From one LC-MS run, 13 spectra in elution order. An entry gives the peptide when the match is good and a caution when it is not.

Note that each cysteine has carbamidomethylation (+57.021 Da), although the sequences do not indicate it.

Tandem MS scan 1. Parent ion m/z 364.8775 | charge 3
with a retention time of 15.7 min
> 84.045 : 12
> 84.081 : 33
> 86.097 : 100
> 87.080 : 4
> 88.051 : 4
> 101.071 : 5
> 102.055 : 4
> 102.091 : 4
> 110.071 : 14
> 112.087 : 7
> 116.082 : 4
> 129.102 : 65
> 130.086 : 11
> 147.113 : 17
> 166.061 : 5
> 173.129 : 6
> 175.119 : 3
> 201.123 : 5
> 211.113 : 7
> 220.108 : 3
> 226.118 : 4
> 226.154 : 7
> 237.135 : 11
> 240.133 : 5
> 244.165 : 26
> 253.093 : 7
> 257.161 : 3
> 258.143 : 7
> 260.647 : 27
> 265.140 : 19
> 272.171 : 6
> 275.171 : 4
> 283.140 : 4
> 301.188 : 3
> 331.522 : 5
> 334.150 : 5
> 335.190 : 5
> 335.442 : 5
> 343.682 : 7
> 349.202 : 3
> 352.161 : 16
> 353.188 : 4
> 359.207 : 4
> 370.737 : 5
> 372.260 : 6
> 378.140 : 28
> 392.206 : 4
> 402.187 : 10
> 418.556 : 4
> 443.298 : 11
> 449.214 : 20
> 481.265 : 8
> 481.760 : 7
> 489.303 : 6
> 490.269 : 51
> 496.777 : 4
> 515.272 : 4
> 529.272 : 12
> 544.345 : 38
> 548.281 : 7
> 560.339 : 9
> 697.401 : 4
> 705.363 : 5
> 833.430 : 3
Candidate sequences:
1. LGD(-h2o)KHATLQK	very likely, 85%
Calculated monoisotopic mass: 1091.6087 Da | Share of listed intensity explained: 51% | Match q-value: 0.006 | Order not fixed by the main ion series: G2-K4
Peak assignments: immonium L/I = 86.097, y1-H2O+ = 129.102, y9++ = 490.269, immonium K-NH3 = 84.081, y1+ = 147.113, immonium H = 110.071, immonium Q-NH3 = 84.045, y1-NH3+ = 130.086, y5+ = 560.339, y9-H2O++ = 481.265, y2-NH3+ = 258.143, y9-NH3++ = 481.760, y4+ = 489.303, a3+ = 240.133, immonium Q = 101.071, b7+ = 705.363, int(GD(-h2o)K) = 283.140, b5-H2O+ = 515.272, y2+ = 275.171, b7++ = 353.188, y6+ = 697.401, y2-H2O+ = 257.161, y6++ = 349.202

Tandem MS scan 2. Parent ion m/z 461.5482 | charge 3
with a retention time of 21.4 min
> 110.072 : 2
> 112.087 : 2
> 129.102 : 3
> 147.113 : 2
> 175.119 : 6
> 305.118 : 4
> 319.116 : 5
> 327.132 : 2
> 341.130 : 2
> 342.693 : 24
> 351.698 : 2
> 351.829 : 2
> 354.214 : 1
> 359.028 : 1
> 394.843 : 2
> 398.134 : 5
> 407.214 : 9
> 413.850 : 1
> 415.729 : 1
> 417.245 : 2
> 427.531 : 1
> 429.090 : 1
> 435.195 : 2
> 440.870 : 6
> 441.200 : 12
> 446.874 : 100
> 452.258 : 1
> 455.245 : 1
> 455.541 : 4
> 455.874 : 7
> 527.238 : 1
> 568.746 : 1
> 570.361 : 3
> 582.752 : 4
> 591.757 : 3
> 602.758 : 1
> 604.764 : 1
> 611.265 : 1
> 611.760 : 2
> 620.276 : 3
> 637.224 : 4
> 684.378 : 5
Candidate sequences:
1. VTEGQQERLER with a calcium ion in place of two protons (+37.947 Da) (unlocalised)	very likely, 90%
Peak assignments: y5-H2O++ = 342.693, y6-NH3++ = 407.214, p-NH3+++ = 455.874, y1+ = 175.119, y5-H2O+ = 684.378, p-H2O+++ = 455.541, y9-H2O++ = 582.752, y9++ = 591.757, y5++ = 351.698, y3+ = 417.245, y9+++ = 394.843, immonium R-NH3 = 112.087, y6++ = 415.729, b10++ = 604.764

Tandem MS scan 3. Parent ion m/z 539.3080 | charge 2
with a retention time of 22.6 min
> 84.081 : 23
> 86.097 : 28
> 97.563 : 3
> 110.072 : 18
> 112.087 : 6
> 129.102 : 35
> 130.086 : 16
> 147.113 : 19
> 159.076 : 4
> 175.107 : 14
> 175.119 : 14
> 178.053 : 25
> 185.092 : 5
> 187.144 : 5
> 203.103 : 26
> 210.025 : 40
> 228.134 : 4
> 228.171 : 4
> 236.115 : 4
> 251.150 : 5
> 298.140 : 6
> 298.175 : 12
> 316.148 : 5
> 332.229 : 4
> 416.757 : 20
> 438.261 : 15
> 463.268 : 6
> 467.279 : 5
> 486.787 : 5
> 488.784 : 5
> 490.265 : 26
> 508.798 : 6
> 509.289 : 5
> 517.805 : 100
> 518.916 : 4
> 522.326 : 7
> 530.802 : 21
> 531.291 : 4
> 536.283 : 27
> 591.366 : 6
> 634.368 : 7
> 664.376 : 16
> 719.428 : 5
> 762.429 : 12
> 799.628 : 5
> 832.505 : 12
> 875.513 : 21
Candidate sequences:
1. TTLQK(carb)MGKK	likely, 80%
Peak assignments: y1-H2O+ = 129.102, immonium L/I = 86.097, b2+ = 203.103, immonium K-NH3 = 84.081, y7+ = 875.513, y1+ = 147.113, y1-NH3+ = 130.086, y7++ = 438.261, a2+ = 175.107, b3-H2O+ = 298.175, y6+ = 762.429, y5+ = 634.368, y4+ = 463.268, b2-H2O+ = 185.092, y8++ = 488.784, y3+ = 332.229

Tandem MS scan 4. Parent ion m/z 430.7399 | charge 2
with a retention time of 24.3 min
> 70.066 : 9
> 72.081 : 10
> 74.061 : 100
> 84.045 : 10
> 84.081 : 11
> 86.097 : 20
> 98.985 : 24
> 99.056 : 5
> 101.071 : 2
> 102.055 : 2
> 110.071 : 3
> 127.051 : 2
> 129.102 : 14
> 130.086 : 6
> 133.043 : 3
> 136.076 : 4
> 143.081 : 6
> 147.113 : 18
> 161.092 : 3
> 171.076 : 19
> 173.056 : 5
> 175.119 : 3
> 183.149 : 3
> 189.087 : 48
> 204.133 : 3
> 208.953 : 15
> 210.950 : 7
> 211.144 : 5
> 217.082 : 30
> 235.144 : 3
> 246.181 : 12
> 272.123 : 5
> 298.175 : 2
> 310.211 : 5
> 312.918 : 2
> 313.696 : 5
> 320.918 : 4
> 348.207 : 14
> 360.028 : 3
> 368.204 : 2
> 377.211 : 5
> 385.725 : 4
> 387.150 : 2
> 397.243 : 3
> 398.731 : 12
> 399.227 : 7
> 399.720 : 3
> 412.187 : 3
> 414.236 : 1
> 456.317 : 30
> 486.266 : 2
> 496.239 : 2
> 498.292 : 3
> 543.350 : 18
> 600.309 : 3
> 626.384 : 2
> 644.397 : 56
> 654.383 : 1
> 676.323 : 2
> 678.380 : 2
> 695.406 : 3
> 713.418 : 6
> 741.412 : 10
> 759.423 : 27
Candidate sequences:
1. TS(fo)TSPIVK	very likely, 85%
Calculated monoisotopic mass: 859.4651 Da | Share of listed intensity explained: 68% | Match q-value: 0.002 | Order not fixed by the main ion series: P5-I6
Peak assignments: a1+ = 74.061, y6+ = 644.397, a2+ = 189.087, y4+ = 456.317, b2+ = 217.082, y7+ = 759.423, immonium L/I = 86.097, y5+ = 543.350, y1+ = 147.113, y1-H2O+ = 129.102, y2+ = 246.181, immonium K-NH3 = 84.081, y7-H2O+ = 741.412, immonium V = 72.081, immonium P = 70.066, y1-NH3+ = 130.086, y6-H2O++ = 313.696, int(PI) = 211.144, int(PIV) = 310.211, int(PI-CO) = 183.149, int(SPIV) = 397.243, int(SPI) = 298.175, y6-H2O+ = 626.384, b4-H2O+ = 387.150

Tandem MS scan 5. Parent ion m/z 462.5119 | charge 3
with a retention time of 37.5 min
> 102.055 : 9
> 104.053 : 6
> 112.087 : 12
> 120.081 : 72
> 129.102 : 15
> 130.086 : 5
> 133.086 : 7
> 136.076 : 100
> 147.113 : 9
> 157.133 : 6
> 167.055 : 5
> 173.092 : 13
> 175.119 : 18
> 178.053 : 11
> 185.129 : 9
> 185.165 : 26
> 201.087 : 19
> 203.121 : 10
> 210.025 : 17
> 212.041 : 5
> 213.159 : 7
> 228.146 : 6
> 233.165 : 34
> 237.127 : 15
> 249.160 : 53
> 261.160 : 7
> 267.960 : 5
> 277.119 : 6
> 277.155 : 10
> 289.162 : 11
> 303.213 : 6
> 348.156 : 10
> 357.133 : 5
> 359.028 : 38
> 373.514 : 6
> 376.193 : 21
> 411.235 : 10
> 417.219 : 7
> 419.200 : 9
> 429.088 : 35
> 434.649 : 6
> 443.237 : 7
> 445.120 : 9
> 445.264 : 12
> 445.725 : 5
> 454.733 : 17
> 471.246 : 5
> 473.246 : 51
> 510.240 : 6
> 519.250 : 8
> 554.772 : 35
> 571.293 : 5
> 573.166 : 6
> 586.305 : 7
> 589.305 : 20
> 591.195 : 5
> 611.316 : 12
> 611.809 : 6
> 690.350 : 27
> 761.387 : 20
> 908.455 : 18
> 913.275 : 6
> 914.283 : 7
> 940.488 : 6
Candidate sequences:
1. LFEEPEDPSNR, carrying an iron(III) ion in place of three protons (+52.911 Da) at an undetermined site	very likely, 90%
Peak assignments: immonium F = 120.081, y4+ = 473.246, a2+ = 233.165, y3+ = 376.193, y1+ = 175.119, y4++ = 237.127, immonium R-NH3 = 112.087, y2+ = 289.162, immonium E = 102.055, b2+ = 261.160, b7+ = 913.275

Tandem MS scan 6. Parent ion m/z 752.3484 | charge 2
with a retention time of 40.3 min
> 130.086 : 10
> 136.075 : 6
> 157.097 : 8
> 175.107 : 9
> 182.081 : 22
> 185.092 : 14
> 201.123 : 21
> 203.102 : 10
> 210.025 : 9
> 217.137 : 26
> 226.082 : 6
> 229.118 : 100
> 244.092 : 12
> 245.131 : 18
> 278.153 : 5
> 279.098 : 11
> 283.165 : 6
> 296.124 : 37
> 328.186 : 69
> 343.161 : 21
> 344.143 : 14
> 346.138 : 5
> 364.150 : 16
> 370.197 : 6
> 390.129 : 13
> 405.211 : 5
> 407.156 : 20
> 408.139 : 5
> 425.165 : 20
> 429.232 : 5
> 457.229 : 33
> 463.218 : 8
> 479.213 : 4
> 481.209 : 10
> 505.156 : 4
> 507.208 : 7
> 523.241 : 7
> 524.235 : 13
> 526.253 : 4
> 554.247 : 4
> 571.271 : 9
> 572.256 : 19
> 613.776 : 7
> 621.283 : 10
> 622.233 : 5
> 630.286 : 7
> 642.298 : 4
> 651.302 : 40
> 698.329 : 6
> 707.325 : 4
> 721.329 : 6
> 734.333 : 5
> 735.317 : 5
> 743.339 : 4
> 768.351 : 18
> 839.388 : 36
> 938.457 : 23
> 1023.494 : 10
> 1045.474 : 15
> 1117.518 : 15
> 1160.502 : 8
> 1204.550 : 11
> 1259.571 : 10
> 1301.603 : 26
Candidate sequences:
1. MIVDPVEPHGEMK + a sodium ion in place of a proton (+21.982 Da) (site open)	toss-up, 40%
Peak assignments: a2+ = 217.137, b2+ = 245.131, y9+ = 1045.474, y11-H2O++ = 621.283, y1-NH3+ = 130.086, y11+ = 1259.571, y10+ = 1160.502, y9++ = 523.241, y11++ = 630.286, b11++ = 613.776, y6+ = 698.329, y2+ = 278.153, p-H2O++ = 743.339

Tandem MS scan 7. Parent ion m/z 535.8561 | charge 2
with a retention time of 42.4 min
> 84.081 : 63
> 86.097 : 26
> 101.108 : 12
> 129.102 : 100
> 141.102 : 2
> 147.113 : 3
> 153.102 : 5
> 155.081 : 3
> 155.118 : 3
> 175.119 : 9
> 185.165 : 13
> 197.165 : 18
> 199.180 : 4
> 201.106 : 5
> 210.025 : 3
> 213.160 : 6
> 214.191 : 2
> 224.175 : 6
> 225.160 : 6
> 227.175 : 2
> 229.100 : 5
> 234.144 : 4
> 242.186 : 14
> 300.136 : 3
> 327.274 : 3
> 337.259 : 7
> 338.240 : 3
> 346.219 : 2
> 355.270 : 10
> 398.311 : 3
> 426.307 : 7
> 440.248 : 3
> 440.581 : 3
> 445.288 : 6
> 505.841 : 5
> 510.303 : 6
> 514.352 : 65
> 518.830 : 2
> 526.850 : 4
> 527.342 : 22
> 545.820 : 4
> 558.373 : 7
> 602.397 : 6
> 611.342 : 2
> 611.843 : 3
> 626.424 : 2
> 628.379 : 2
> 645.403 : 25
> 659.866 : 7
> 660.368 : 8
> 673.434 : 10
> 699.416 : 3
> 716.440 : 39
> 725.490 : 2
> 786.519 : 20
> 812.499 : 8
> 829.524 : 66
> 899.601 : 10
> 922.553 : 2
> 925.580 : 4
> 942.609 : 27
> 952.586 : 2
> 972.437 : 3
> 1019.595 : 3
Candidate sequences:
1. KLLASLVK(carb)R	very likely, 90%
Calculated monoisotopic mass: 1069.6972 Da | Share of listed intensity explained: 57% | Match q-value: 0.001 | Order not fixed by the main ion series: none
Peak assignments: y7+ = 829.524, immonium K-NH3 = 84.081, y6+ = 716.440, y8+ = 942.609, immonium L/I = 86.097, y5+ = 645.403, p-NH3++ = 527.342, b2+ = 242.186, int(LV-CO) = 185.165, a1+ = 101.108, b3+ = 355.270, y1+ = 175.119, y7-NH3+ = 812.499, b3-H2O+ = 337.259, y4+ = 558.373, b4+ = 426.307, y3+ = 445.288, b2-NH3+ = 225.160, int(LV) = 213.160, b2-H2O+ = 224.175, p-H2O++ = 526.850, y8-NH3+ = 925.580, int(LL-CO) = 199.180, y6-NH3+ = 699.416, a3+ = 327.274, b3-NH3+ = 338.240, a4+ = 398.311, y5-NH3+ = 628.379, a2+ = 214.191, y2+ = 346.219, b6+ = 626.424, int(LL) = 227.175, b7+ = 725.490

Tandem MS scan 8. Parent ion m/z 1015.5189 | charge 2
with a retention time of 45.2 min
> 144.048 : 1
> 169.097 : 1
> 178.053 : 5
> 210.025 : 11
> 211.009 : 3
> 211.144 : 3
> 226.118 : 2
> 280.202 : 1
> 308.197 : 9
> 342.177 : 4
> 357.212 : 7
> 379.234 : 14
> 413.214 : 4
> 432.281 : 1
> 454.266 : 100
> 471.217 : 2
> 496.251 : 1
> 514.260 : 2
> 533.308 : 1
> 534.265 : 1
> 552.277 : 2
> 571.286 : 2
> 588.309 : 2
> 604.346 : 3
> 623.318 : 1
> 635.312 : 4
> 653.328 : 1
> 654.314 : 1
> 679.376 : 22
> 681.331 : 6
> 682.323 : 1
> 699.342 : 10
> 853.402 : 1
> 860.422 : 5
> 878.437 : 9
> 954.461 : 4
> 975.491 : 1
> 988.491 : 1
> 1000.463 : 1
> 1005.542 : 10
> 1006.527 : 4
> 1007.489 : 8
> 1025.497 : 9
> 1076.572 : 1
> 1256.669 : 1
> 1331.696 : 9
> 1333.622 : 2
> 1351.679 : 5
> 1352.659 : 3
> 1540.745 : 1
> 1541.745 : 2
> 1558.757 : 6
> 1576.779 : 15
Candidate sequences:
1. GAAAAATGQPGTAPAGTPGAPPLAG	very likely, 90%
Calculated monoisotopic mass: 2029.0229 Da | Share of listed intensity explained: 80% | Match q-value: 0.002 | Order not fixed by the main ion series: G1-A5, P10-G11, P14-T17, P18-A20, P22-G25
Peak assignments: y5+ = 454.266, y8+ = 679.376, b20+ = 1576.779, int(APPL) = 379.234, y12+ = 1005.542, b9+ = 699.342, int(PPL) = 308.197, b13+ = 1025.497, y16+ = 1331.696, b13-H2O+ = 1007.489, y4+ = 357.212, b9-H2O+ = 681.331, b20-H2O+ = 1558.757, b17+ = 1351.679, p-H2O++ = 1006.527, b6+ = 413.214, b5+ = 342.177, b12+ = 954.461, int(PL) = 211.144, b7+ = 514.260, int(QP) = 226.118, b8+ = 571.286, int(PGAPPL) = 533.308, b7-H2O+ = 496.251, y13+ = 1076.572, b9-NH3+ = 682.323, b11+ = 853.402, int(AP) = 169.097

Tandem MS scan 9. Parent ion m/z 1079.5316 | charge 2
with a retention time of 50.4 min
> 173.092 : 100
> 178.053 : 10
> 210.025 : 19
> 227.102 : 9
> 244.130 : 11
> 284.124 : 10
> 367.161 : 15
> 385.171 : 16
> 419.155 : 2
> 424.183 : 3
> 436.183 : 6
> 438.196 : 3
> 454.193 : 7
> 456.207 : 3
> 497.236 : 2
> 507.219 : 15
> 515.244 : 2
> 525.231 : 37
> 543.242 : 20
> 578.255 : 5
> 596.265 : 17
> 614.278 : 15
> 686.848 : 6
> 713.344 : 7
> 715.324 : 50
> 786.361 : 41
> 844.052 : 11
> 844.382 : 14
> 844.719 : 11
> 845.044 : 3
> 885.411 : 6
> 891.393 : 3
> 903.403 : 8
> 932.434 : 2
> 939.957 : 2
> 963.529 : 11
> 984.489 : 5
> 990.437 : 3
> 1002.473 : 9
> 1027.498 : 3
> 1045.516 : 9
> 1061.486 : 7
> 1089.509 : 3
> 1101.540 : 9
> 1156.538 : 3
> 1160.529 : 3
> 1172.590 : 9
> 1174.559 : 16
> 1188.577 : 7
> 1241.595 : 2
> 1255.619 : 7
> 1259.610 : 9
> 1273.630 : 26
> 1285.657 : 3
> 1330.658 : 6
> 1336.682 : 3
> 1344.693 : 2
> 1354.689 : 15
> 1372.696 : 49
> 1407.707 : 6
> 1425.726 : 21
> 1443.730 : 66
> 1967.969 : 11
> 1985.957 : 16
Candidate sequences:
1. LASPSGSTSSGLEVVAPEGTSAPG	very likely, 90%
Calculated monoisotopic mass: 2157.0437 Da | Share of listed intensity explained: 61% | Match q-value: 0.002 | Order not fixed by the main ion series: L1-G11, P17-S21, P23-G24
Peak assignments: y2+ = 173.092, b16+ = 1443.730, y8+ = 715.324, b15+ = 1372.696, y9+ = 786.361, b14+ = 1273.630, b16-H2O+ = 1425.726, int(PEGTSA) = 543.242, b13+ = 1174.559, int(PEGT) = 385.171, b22+ = 1985.957, b15-H2O+ = 1354.689, y3+ = 244.130, b22-H2O+ = 1967.969, int(PEG) = 284.124, b12+ = 1045.516, int(PE) = 227.102, b14-H2O+ = 1255.619, y11+ = 984.489, b13-H2O+ = 1156.538, b12-H2O+ = 1027.498, b11+ = 932.434, a15+ = 1344.693

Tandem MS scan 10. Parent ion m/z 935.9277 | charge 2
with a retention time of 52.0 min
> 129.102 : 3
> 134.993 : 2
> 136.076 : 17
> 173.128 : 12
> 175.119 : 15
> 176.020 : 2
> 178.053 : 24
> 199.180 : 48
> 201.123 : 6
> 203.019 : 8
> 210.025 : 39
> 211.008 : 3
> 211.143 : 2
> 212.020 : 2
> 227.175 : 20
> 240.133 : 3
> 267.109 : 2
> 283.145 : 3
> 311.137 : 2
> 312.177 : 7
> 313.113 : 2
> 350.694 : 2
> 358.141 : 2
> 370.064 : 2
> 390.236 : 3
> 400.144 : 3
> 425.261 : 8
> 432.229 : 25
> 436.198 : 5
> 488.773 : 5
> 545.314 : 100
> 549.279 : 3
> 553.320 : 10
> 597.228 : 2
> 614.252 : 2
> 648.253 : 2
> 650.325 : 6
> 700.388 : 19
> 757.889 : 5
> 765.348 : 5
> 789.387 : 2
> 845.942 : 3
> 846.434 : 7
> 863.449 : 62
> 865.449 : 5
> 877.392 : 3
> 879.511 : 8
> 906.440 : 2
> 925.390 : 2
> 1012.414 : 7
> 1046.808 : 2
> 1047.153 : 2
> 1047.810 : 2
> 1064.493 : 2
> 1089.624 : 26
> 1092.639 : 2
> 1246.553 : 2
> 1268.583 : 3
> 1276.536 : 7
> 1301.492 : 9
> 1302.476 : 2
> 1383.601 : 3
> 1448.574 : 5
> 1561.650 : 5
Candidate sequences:
1. PLVLFCESCDTLTCR	very likely, 90%
Calculated monoisotopic mass: 1869.8423 Da | Share of listed intensity explained: 11% | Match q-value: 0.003 | Order not fixed by the main ion series: P1-L2, C6-E7, T13-C14
Peak assignments: y1+ = 175.119, y10+ = 1301.492, y8+ = 1012.414, y5+ = 650.325, y11+ = 1448.574, y12+ = 1561.650, y6+ = 765.348, y3+ = 436.198, y4+ = 549.279, y7+ = 925.390, b2+ = 211.143

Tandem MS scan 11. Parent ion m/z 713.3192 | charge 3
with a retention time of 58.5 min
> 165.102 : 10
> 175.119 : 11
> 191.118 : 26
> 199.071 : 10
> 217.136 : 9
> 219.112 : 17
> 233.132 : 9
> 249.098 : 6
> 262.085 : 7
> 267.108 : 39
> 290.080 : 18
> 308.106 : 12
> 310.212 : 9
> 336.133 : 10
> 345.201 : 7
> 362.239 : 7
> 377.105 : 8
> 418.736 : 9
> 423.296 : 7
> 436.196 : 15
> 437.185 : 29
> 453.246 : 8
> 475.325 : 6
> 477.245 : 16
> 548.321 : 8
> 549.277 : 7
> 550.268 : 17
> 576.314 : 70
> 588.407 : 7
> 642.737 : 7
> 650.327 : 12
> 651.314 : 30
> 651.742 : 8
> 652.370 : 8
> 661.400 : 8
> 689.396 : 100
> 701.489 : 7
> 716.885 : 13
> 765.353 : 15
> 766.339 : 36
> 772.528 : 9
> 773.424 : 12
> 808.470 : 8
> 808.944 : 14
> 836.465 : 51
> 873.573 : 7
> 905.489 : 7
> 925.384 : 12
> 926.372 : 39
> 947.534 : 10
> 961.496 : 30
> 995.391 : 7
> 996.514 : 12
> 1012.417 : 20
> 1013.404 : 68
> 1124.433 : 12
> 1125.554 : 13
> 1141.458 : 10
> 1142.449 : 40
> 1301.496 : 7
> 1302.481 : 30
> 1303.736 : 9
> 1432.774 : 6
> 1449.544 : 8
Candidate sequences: unknown

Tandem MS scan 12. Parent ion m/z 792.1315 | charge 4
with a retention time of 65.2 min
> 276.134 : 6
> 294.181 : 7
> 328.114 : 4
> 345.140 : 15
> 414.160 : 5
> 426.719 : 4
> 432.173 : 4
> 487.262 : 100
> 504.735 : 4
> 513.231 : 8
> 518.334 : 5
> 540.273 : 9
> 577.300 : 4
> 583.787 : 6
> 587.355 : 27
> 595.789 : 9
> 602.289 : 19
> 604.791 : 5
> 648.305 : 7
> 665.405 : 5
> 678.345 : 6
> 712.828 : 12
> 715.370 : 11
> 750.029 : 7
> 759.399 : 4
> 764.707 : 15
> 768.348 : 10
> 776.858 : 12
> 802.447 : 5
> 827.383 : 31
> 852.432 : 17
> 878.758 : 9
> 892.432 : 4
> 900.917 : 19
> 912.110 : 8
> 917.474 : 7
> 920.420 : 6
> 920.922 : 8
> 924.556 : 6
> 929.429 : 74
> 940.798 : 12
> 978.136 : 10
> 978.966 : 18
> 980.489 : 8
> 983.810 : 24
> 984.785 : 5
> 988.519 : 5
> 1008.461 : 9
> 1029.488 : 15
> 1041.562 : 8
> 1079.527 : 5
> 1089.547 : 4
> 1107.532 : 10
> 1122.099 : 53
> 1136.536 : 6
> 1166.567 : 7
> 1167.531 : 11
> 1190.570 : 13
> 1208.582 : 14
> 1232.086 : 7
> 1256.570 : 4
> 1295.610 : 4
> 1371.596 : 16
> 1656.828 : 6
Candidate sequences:
1. SQESVSFKDVTVGFTQEEWQHLDPSQR picked at isotope +1	near certain, 99%
Calculated monoisotopic mass: 3163.4847 Da | Share of listed intensity explained: 68% | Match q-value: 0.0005 | Order not fixed by the main ion series: S1-Q2, S6-K8, P24-R27
Peak assignments: y4+ = 487.262, y15++ = 929.429, y13++ = 827.383, y25+++ = 983.810, y14++ = 900.917, y5+ = 602.289, y16++ = 978.966, y7+ = 852.432, y17++ = 1029.488, b3+ = 345.140, b11+ = 1208.582, b11-H2O+ = 1190.570, y24+++ = 940.798, y11++ = 712.828, y12++ = 776.858, y6+ = 715.370, b10+ = 1107.532, y12-NH3++ = 768.348, b9+ = 1008.461, y22+++ = 878.758, b11-H2O++ = 595.789, b5-H2O+ = 513.231, y8+ = 980.489, y15-NH3++ = 920.922, y9+ = 1166.567, y10++ = 648.305, y9++ = 583.787, y19++ = 1136.536, y15-H2O++ = 920.420, b11++ = 604.791, b4-H2O+ = 414.160, b3-NH3+ = 328.114, b9++ = 504.735, y7++ = 426.719, y10+ = 1295.610, b4+ = 432.173

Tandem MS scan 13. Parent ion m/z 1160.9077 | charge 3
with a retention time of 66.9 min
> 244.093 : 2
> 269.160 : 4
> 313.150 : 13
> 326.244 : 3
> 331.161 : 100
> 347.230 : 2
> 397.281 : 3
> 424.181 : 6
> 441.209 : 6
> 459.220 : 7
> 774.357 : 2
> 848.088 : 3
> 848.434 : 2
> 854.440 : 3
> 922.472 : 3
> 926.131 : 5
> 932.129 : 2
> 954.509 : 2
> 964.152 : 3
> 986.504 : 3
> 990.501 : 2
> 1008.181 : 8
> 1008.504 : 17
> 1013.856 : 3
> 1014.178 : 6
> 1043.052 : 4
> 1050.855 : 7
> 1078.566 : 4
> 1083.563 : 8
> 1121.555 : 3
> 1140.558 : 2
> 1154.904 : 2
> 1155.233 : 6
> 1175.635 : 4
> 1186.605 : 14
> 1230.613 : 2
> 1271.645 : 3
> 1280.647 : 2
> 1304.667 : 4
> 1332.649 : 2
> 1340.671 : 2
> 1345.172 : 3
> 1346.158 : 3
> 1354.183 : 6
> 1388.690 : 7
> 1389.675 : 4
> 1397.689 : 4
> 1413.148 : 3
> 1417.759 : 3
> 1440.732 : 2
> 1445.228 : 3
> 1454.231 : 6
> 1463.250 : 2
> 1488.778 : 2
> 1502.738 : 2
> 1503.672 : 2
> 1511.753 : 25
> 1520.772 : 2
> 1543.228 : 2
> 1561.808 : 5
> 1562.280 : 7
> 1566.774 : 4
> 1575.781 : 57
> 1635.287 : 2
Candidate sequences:
1. VLLALFCHEPCRPLHQLATDSTFSLDQPGGT	near certain, 99%
Calculated monoisotopic mass: 3479.6966 Da | Share of listed intensity explained: 71% | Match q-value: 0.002 | Order not fixed by the main ion series: V1-L3, L5-C7, P10-C11, R12-H15, T19-D20, S21-T22, P28-T31
Peak assignments: y4+ = 331.161, b27++ = 1575.781, b26++ = 1511.753, b20++ = 1186.605, y4-H2O+ = 313.150, b9+ = 1083.563, y5+ = 459.220, b24-H2O++ = 1388.690, y5-H2O+ = 441.209, p-NH3+++ = 1155.233, b25++ = 1454.231, b23++ = 1354.183, b27-H2O++ = 1566.774, b17++ = 1043.052, b24++ = 1397.689, b18++ = 1078.566, b15++ = 922.472, b25-H2O++ = 1445.228, b16++ = 986.504, b4+ = 397.281, b22-H2O++ = 1271.645, b3+ = 326.244, b23-H2O++ = 1345.172, b22++ = 1280.647, y8+ = 774.357, b8+ = 954.509, int(DQ) = 244.093, b11+ = 1340.671, p-H2O+++ = 1154.904, b26-H2O++ = 1502.738, y24++ = 1332.649

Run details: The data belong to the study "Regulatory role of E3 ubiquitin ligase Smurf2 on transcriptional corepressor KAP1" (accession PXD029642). The sample was prepared from Homo sapiens. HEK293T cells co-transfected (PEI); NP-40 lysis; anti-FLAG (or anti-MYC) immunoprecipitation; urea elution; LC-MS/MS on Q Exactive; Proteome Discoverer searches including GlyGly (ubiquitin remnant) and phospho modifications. The peptides come from proteins digested with trypsin. The spectra come from Q Exactive, and fragmentation was by HCD.